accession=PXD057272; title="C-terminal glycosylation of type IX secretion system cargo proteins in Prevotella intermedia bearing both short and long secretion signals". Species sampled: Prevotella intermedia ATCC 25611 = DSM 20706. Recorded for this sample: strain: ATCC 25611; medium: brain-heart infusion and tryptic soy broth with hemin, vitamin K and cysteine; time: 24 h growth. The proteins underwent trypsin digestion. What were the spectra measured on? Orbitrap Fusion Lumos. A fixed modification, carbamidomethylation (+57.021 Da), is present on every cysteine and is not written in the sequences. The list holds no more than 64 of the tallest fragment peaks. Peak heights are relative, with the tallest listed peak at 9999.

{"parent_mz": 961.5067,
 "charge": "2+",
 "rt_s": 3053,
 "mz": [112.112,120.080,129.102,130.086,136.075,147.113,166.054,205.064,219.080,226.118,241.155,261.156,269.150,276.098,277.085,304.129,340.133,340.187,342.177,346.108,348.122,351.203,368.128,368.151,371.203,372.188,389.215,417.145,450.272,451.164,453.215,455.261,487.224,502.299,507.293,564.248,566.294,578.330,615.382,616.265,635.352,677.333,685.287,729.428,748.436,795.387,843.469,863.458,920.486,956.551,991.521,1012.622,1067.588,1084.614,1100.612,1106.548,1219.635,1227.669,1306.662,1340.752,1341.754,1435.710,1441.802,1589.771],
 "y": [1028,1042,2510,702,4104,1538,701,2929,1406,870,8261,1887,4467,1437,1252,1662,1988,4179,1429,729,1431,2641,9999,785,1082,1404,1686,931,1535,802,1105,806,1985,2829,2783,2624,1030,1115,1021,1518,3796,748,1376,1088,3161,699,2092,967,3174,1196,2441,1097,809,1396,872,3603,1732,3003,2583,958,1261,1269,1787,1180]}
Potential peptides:
  M(+15.99)GYLTIE(+14.02)QINNILQNK | strong
Modified residues: oxidation on M1 and methylation on E7
Elemental formula: C84H140N22O27S
Calculated monoisotopic mass: 1920.9979 Da
Precursor error: +0.5 ppm
Intensity explained: 43%
Backbone bonds with an ion: 14 of 15
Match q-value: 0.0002
Order taken from the database: M1-G2
Ion assignments:
  147.113 y1
  261.156 y2
  389.215 y3
  502.299 y4
  615.382 y5
  729.428 y6
  843.469 y7
  956.551 y8
  1084.614 y9
  1227.669 y10
  1340.752 y11
  1441.802 y12
  205.064 b2
  368.128 b3
  129.102 y1-H2O
  130.086 y1-NH3
  371.203 y3-H2O
  372.188 y3-NH3
  1067.588 y9-NH3
  304.129 b3-CH4SO
  564.248 b5-H2O
  677.333 b6-H2O
  340.133 a3
  342.177 internal-INN
  455.261 internal-INNI
  136.075 imm(Y)
  1341.754 y11 13C